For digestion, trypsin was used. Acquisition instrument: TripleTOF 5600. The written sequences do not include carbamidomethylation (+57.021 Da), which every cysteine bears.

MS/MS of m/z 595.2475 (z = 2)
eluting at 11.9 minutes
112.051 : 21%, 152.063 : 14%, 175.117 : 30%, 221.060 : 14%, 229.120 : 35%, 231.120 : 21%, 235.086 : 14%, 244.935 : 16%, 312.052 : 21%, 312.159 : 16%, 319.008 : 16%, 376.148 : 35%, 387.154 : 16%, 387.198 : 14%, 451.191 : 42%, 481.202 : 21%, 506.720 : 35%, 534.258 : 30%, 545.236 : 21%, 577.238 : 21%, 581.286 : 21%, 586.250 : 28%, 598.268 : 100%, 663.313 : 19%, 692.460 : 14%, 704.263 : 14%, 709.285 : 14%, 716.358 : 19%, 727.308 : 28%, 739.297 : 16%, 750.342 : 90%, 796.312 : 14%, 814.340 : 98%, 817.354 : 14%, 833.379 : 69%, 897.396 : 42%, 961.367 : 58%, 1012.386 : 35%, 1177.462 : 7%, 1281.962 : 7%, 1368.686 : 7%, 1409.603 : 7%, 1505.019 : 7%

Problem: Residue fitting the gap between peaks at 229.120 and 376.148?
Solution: The gap is 147.028, which matches methionine (M) with oxidation, residue mass 147.035.

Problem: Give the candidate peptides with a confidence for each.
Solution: LDM[Oxidation]SEFM[Oxidation]ER
Posterior probability: 90%
Other contenders: LDM[Oxidation]SEYMER, probability 5%
More than one sequence is compatible with the scan.

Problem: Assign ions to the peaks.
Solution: [(598.268, "y4+"), (814.340, "y6+"), (750.342, "y6-CH4SO+"), (961.367, "y7+"), (451.191, "y3+"), (229.120, "b2+"), (376.148, "b3+"), (175.117, "y1+"), (586.250, "precursor-H2O++"), (727.308, "y5+"), (663.313, "y5-CH4SO+"), (739.297, "b6+"), (387.198, "y3-CH4SO+"), (709.285, "y5-H2O+")]

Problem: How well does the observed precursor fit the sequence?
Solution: Theory gives m/z 595.2468; the error is then +1.1 ppm.

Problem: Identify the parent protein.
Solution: Chaperone protein ClpC1, chloroplastic (CLPC1, Q9FI56), residues 672 to 680 (other genes whose proteins hold it: 4).

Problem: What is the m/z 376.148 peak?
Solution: The identity of the m/z 376.148 peak is b3+: the first 3 residues (LDM), charge 1+.